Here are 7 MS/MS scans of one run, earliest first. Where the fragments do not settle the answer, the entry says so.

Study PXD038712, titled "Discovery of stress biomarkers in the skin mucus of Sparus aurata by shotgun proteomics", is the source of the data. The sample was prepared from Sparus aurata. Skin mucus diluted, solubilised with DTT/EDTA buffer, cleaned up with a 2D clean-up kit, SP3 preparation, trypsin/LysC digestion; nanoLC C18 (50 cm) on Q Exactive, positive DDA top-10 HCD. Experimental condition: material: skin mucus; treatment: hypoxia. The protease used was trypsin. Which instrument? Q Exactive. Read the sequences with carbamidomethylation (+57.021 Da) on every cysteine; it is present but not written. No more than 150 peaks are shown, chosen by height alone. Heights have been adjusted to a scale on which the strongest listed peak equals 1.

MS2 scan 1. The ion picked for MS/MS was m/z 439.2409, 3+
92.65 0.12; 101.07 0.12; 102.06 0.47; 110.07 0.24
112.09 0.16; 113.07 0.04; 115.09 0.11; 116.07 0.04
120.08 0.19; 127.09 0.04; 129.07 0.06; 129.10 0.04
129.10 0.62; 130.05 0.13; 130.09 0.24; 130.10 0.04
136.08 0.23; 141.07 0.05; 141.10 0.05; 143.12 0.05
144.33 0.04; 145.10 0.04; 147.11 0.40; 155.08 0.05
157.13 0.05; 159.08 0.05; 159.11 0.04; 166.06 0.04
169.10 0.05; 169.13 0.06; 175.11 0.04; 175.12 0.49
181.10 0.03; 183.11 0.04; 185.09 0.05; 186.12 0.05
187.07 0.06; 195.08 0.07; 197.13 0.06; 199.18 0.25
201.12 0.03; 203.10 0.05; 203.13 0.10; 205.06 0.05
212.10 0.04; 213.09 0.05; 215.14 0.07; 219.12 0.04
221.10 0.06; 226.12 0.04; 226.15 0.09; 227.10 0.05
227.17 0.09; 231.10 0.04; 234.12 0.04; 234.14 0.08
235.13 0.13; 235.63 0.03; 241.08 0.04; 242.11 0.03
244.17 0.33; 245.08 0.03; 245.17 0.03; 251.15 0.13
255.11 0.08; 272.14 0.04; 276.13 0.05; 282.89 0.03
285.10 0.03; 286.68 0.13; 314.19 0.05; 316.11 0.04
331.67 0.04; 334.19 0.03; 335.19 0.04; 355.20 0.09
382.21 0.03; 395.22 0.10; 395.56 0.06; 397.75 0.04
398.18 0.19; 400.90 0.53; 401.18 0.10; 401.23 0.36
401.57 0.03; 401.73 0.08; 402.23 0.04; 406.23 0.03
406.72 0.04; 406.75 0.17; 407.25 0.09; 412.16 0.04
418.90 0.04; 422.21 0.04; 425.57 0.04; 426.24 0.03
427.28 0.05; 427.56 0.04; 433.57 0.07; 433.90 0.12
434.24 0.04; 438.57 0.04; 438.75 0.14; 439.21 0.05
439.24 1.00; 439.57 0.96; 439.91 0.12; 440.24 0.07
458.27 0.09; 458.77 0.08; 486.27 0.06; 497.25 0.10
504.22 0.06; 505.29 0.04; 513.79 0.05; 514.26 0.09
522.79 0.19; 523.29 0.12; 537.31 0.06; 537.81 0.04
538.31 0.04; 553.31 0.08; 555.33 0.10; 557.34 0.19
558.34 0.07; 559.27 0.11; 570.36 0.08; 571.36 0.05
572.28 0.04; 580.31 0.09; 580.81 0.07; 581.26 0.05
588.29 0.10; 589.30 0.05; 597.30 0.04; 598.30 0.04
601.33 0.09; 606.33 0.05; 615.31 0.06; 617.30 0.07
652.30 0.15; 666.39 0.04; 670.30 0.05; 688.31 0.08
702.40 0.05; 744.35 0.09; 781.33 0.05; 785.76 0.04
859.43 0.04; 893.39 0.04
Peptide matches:
1. DREITEQIRR | confident
PTMs: none | Chemical formula: C53H94N20O19 | Calculated monoisotopic mass: 1314.7004 Da | Mass error: +0.3 ppm | Observed mass: 1314.701 Da
Assigned peaks: precursor^3+ = 439.24, precursor^3+ M+1 = 439.57, y9^3+ = 400.90, y1 = 175.12, imm. E = 102.06, y9^3+ M+1 = 401.23, y8^2+ = 522.79, imm. R-17 = 112.09, y4^2+ = 286.68, precursor^3+ M+2 = 439.91, imm. Q = 101.07, y8^2+ M+1 = 523.29, y4-17 = 555.33, b3 = 401.18, y7^2+ = 458.27, b6 = 744.35, b4 = 514.26, b2-17 = 255.11, y6^2+ = 401.73, y7^2+ M+1 = 458.77, precursor-17^3+ = 433.57, precursor^3+ M+3 = 440.24, b5 = 615.31, a4 = 486.27, y2-17 = 314.19, y8-18^2+ = 513.79, y3-17 = 427.28, y6^2+ M+1 = 402.23, b5-18 = 597.30, b2 = 272.14, y9^3+ M+2 = 401.57

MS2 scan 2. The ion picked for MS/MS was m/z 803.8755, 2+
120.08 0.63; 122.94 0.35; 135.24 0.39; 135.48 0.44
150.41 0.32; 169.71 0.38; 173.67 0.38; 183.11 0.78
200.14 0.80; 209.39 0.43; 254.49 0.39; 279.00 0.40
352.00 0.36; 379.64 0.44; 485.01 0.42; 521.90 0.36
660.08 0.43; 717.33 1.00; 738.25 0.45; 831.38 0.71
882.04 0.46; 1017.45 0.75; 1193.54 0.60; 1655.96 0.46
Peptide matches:
1. QVFSQWNPGCVER | fairly confident
PTMs: only the fixed ones | Chemical formula: C70H103N21O21S | Calculated monoisotopic mass: 1605.7358 Da | Mass error: +0.4 ppm | Observed mass: 1605.736 Da
Assigned peaks: y6 = 717.33, a2 = 200.14, y8 = 1017.45, y7 = 831.38, imm. F = 120.08

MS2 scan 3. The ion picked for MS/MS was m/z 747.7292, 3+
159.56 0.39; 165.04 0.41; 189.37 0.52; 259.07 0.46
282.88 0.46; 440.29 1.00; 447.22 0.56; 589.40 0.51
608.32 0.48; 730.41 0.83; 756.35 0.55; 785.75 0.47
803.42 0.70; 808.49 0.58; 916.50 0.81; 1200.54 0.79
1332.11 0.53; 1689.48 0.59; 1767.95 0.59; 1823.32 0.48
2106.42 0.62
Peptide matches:
1. ASESGPVQSAGTQVLVLGLDGAGK | tentative
Observed mass: 2240.166 Da
Assigned peaks: internal-QVLV = 440.29, y8 = 730.41, b13 = 1200.54, y5 = 447.22, b8 = 756.35

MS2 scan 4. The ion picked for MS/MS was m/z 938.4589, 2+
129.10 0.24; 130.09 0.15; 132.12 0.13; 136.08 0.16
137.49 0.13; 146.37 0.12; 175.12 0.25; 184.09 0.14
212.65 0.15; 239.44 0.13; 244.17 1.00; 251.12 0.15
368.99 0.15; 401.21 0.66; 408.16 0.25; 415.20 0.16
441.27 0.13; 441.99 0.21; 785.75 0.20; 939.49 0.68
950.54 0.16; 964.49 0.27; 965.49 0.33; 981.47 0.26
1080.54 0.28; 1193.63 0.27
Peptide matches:
1. FMEFQLVTGGLHDPER | fairly confident
PTMs: none | Chemical formula: C84H126N22O25S | Calculated monoisotopic mass: 1874.8985 Da | Mass error: +2.5 ppm | Observed mass: 1874.903 Da
Assigned peaks: y3 = 401.21, y10 = 1080.54, y11 = 1193.63, y9 = 981.47, y1 = 175.12, b3 = 408.16, a2 = 251.12

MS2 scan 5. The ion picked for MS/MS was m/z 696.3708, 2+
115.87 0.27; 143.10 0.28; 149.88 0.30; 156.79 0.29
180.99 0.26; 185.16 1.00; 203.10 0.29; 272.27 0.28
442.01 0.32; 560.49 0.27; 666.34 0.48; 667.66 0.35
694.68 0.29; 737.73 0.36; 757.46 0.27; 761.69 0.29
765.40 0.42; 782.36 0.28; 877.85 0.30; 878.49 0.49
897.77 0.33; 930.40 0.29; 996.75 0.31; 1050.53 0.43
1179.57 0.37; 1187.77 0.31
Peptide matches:
1. VLEGDLVMNVFR | fairly confident
PTMs: none | Chemical formula: C62H102N16O18S | Calculated monoisotopic mass: 1390.7279 Da | Mass error: -0.6 ppm | Observed mass: 1390.727 Da
Assigned peaks: a2 = 185.16, y7 = 878.49, y5 = 666.34, y9 = 1050.53, y6 = 765.40, y10 = 1179.57

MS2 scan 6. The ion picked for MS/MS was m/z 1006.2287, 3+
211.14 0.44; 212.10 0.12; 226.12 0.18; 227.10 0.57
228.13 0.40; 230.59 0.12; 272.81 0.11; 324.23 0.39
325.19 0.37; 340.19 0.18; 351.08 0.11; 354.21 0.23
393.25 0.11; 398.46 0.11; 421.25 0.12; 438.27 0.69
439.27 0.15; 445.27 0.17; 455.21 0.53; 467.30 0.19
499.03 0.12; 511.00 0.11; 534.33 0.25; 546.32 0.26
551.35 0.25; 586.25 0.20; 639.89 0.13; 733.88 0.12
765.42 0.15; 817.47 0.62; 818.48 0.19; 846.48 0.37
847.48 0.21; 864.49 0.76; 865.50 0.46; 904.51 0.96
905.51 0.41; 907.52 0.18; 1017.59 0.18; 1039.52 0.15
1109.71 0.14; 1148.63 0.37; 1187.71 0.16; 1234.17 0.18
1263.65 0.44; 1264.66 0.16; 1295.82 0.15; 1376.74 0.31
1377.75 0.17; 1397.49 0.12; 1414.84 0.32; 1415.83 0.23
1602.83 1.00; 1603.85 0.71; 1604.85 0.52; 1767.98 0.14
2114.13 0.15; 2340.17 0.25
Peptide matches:
1. INPLLPQKPVAGSVPEIDMLSGTITGQLK | fairly confident
PTMs: none | Chemical formula: C135H230N34O41S | Calculated monoisotopic mass: 3015.6678 Da | Mass error: -1.2 ppm | Observed mass: 3015.664 Da
Assigned peaks: y15 = 1602.83, y9 = 904.51, y15 M+1 = 1603.85, b4 = 438.27, y8 = 817.47, internal-PE = 227.10, internal-PEID = 455.21, y15 M+2 = 1604.85, y12 = 1263.65, internal-PL = 211.14, y9 M+1 = 905.51, b2 = 228.13, internal-PLL = 324.23, b3 = 325.19, y11 = 1148.63, b14 = 1414.84, y13 = 1376.74, y5 = 546.32, b5-17 = 534.33, b5 = 551.35, internal-PQK = 354.21, b14 M+1 = 1415.83, internal-PEIDM = 586.25, internal-LPQK = 467.30, y8 M+1 = 818.48, internal-PQ = 226.12, internal-PEI = 340.19, y10 = 1017.59, y13 M+1 = 1377.75, y4 = 445.27, y12 M+1 = 1264.66, b4 M+1 = 439.27, b4-17 = 421.25, internal-NP = 212.10

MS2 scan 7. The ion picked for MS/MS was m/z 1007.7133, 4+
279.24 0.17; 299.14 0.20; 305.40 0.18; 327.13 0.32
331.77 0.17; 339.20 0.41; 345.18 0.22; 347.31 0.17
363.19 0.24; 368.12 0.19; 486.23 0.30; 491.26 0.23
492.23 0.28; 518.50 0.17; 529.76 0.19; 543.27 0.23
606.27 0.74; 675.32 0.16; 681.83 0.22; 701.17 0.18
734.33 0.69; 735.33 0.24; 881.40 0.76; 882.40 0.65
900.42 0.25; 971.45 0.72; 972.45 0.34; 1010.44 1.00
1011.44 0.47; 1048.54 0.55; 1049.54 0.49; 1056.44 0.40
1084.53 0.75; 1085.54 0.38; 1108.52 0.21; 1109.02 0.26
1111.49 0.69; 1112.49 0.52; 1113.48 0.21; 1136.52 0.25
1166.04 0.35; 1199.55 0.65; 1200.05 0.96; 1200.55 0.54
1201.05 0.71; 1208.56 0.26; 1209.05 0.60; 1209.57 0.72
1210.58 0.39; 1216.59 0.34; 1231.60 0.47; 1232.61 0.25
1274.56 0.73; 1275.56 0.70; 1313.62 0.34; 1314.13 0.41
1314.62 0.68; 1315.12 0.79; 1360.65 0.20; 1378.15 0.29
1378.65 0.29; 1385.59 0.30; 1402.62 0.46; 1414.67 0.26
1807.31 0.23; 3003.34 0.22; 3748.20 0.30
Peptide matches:
1. ATQDERGAAAIFMMQLDDHLGGSPIQYTEFQNEESK | fairly confident
PTMs: none | Chemical formula: C172H263N47O61S2 | Calculated monoisotopic mass: 4026.8364 Da | Mass error: -3.1 ppm | Observed mass: 4026.824 Da
Assigned peaks: y8 = 1010.44, b23-18^2+ M+1 = 1200.05, y7 = 881.40, b11 = 1084.53, y5 = 606.27, y10 = 1274.56, b10 = 971.45, b23-18^2+ M+3 = 1201.05, y10 M+1 = 1275.56, y6 = 734.33, y9 = 1111.49, y7 M+1 = 882.40, b23-18^2+ = 1199.55, b23-18^2+ M+2 = 1200.55, y9 M+1 = 1112.49, y8 M+1 = 1011.44, b12 = 1231.60, y11 = 1402.62, internal-PIQ = 339.20, b11 M+1 = 1085.54, b25^2+ = 1313.62, b10 M+1 = 972.45, b10^2+ = 486.23, y11-17 = 1385.59, y4 = 492.23, b23^2+ = 1208.56, b12 M+1 = 1232.61, b21^2+ = 1136.52, b9 = 900.42, y6 M+1 = 735.33, y3 = 363.19, y3-18 = 345.18, b13^2+ = 681.83, internal-DDH = 368.12